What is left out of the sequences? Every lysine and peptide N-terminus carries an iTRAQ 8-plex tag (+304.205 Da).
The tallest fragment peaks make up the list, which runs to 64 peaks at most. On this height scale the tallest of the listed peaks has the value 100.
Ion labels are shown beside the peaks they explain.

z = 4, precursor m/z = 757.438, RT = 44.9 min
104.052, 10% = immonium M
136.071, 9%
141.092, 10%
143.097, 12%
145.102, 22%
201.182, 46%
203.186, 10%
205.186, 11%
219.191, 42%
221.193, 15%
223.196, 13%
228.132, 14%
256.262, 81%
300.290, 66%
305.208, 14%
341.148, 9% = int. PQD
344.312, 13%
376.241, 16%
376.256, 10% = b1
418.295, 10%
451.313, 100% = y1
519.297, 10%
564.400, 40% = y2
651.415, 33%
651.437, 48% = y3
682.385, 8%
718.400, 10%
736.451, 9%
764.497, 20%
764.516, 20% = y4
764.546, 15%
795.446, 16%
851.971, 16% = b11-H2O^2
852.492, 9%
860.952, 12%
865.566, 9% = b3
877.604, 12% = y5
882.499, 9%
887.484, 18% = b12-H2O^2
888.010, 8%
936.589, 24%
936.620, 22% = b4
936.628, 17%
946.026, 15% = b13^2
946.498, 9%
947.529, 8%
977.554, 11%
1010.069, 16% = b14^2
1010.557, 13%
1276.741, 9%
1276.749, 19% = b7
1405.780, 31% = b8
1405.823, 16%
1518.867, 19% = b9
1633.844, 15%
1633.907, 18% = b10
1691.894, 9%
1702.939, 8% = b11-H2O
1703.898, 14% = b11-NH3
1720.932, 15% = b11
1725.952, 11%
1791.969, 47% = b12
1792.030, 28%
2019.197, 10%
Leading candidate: AGKAPQDEIDSAVQMLLSLK
Est. probability: 0.99
Other contenders: none
PTMs: only the fixed ones; Theoretical neutral mass: 3025.7250 Da; Bonds covered: 16 of 19; From protein: Tryptophan--tRNA ligase, cytoplasmic (WARS1, A0ABI7XNA1); Protein positions: 33-52

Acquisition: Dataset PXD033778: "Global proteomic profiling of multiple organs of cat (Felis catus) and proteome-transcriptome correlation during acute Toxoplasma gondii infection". The sample originates from Felis catus. Sample conditions: time: 7 days post-infection. Protein digestion was performed with trypsin. The instrument used was TripleTOF 5600.